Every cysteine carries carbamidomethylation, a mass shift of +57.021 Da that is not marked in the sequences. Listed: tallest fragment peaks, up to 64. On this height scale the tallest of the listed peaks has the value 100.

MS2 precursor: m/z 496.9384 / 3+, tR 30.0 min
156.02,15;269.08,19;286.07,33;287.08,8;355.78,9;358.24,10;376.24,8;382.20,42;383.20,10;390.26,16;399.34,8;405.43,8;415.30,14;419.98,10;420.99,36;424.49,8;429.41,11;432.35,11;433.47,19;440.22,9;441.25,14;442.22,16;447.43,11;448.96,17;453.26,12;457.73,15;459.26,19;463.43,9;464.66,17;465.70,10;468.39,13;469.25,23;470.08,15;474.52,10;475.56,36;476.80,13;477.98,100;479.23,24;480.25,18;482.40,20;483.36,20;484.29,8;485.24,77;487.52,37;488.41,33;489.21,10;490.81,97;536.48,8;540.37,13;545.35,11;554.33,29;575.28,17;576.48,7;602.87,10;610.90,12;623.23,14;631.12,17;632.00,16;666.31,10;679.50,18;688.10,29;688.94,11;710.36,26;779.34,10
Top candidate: IPHVQGM[Oxidation]SQILIH, high
Mods: oxidation on M7 | Elemental formula: C66H109N19O18S | Monoisotopic mass: 1487.7919 Da | Mass error: +1.0 ppm | Intensity explained: 28% | Backbone bonds with an ion: 7 of 12 | Measured neutral mass: 1487.793 Da | Cleavage: one end was not made by the enzyme | Order not fixed by the main ion series: I1-Q5, Q9-I10
Peak annotations: 156.02 [y1]; 269.08 [y2]; 382.20 [y3]; 623.23 [y5]; 710.36 [y6]; 355.78 [y6^2+]; 429.41 [y7^2+]; 457.73 [y8^2+]; 575.28 [b5]; 779.34 [b7]; 390.26 [b7^2+]; 554.33 [b10^2+]; 610.90 [b11^2+]; 424.49 [b8-H2O^2+]; 490.81 [precursor-H2O^3+]; 383.20 [y3 13C]; 576.48 [b5 13C]

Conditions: Recorded for this sample: run type: standard; material: synthetic tryptic peptide pool. Note that the data were acquired on Orbitrap Fusion ETD with CID fragmentation. MS2 resolution: low (0.5 m/z tolerance). These are synthetic peptides, not a digest.